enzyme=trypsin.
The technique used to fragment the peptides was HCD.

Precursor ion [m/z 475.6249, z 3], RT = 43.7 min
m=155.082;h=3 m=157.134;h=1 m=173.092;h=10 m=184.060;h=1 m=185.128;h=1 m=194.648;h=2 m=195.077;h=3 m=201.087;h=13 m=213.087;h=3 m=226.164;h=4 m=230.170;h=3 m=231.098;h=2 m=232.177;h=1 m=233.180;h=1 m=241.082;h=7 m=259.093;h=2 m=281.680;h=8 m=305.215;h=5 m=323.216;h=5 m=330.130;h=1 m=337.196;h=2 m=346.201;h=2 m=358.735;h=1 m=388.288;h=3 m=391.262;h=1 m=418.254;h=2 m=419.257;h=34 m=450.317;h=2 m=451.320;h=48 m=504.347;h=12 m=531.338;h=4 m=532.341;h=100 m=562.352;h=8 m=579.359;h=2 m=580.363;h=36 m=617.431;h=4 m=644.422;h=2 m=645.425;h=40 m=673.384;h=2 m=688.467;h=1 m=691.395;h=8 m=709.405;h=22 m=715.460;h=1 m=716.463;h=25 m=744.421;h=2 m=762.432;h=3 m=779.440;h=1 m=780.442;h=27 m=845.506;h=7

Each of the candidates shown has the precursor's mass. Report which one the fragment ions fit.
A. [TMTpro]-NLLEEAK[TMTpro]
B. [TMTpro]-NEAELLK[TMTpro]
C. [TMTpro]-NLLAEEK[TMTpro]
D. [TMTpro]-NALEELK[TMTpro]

Choose C, [TMTpro]-NLLAEEK[TMTpro]. Count of matched b and y ions: 6 for A, 3 for B, 10 for C and 3 for D.

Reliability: almost certain, 99%
Peak identities: y1 = 451.32; y1++ = 226.16; y2 = 580.36; y3 = 709.41; y4 = 780.44; b1 = 419.26; b2 = 532.34; b3 = 645.43; b4 = 716.46; b5 = 845.51; y2-H2O = 562.35; y2-H2O++ = 281.68; y3-H2O = 691.40; y3-H2O++ = 346.20; y4-H2O = 762.43; a1 = 391.26; a2 = 504.35; a3 = 617.43; a4 = 688.47; internal-LA-CO = 157.13; internal-AE-CO = 173.09; internal-LA = 185.13; internal-AE = 201.09; internal-EE-CO = 231.10; internal-EE-H2O = 241.08; internal-EE = 259.09; internal-AEE = 330.13; cleaved tag = 305.22